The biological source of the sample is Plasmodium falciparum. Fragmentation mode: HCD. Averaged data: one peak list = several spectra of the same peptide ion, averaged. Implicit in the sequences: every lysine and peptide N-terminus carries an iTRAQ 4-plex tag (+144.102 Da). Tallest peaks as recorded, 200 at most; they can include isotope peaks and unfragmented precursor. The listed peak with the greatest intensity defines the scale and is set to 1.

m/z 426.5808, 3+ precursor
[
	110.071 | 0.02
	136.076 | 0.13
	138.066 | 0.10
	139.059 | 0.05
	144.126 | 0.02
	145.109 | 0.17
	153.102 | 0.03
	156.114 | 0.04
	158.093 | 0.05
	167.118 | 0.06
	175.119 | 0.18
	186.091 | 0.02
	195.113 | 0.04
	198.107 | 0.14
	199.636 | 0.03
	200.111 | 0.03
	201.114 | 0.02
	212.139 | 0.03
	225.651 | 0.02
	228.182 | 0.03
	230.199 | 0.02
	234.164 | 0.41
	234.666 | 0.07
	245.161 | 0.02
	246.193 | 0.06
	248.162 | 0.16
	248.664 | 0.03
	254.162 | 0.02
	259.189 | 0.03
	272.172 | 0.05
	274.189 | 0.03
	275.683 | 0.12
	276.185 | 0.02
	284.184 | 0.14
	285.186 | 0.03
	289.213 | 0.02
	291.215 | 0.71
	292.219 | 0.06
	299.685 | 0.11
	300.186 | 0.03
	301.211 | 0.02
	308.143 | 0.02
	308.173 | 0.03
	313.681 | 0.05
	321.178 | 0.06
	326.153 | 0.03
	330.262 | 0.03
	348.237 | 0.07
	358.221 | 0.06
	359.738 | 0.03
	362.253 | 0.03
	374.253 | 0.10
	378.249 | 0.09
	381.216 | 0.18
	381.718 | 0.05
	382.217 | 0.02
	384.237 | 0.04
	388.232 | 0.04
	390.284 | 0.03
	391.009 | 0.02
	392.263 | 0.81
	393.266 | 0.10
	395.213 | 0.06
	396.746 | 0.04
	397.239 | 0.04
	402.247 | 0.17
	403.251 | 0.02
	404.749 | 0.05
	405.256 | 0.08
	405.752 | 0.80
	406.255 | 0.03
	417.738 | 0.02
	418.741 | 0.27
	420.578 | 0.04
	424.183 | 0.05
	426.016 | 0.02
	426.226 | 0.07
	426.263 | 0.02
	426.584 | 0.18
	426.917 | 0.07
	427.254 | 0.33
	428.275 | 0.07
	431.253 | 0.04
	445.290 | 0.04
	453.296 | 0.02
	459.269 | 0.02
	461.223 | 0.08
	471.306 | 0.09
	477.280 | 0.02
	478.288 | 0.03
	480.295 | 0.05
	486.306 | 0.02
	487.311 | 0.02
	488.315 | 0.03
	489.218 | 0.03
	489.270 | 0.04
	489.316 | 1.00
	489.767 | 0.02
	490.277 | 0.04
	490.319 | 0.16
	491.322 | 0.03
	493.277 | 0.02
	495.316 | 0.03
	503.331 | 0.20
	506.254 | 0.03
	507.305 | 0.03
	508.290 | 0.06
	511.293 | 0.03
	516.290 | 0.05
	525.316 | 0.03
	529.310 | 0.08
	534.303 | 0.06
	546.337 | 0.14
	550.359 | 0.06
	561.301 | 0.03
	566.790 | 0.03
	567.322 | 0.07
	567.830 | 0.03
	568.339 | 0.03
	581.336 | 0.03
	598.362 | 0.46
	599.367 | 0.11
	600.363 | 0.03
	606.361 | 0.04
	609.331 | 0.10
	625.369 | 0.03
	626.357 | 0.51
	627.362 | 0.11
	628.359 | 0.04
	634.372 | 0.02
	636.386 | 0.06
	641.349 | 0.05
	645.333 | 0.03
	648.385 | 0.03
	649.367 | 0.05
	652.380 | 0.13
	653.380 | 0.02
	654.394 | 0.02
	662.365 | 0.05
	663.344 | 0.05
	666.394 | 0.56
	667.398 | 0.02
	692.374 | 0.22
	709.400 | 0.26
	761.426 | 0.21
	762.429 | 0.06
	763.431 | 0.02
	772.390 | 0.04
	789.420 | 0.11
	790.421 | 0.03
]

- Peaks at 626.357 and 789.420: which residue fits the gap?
  The residue mass of tyrosine (Y) is 163.063, which matches the gap of 163.063.

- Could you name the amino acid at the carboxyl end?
  K, that is, lysine.

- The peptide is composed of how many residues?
  It has 8 residues.

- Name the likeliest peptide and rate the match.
  RPPMYPTK (confident)

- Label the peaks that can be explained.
  291.22 -> y1, 392.26 -> y2, 489.32 -> y3, 245.16 -> y3++, 652.38 -> y4, 489.27 -> y7++, 301.21 -> b1, 199.64 -> b2++, 495.32 -> b3, 248.16 -> b3++, 626.36 -> b4, 313.68 -> b4++, 789.42 -> b5, 395.21 -> b5++, 274.19 -> y1-NH3, 374.25 -> y2-H2O, 471.31 -> y3-H2O, 634.37 -> y4-H2O, 478.29 -> b3-NH3, 609.33 -> b4-NH3, 772.39 -> b5-NH3, 598.36 -> a4, 761.43 -> a5, 420.58 -> precursor-H2O+++, 426.58 -> precursor+++, 326.15 -> internal PPM, 489.22 -> internal PPMY, 136.08 -> Y immonium, 145.11 -> intact tag, 248.66 -> b3++ isotope, 292.22 -> y1 isotope, 393.27 -> y2 isotope, 426.92 -> precursor+++ isotope, 489.77 -> y7++ isotope, 490.32 -> y3 isotope, 491.32 -> y3 2nd isotope, 599.37 -> a4 isotope, 600.36 -> a4 2nd isotope, 627.36 -> b4 isotope, 628.36 -> b4 2nd isotope, 653.38 -> y4 isotope, 762.43 -> a5 isotope, 763.43 -> a5 2nd isotope, 790.42 -> b5 isotope

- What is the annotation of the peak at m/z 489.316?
  What appears at m/z 489.316 is y3, namely the last 3 residues (PTK), charge 1+.

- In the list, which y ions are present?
  y1, y2, y3, y4 and y7.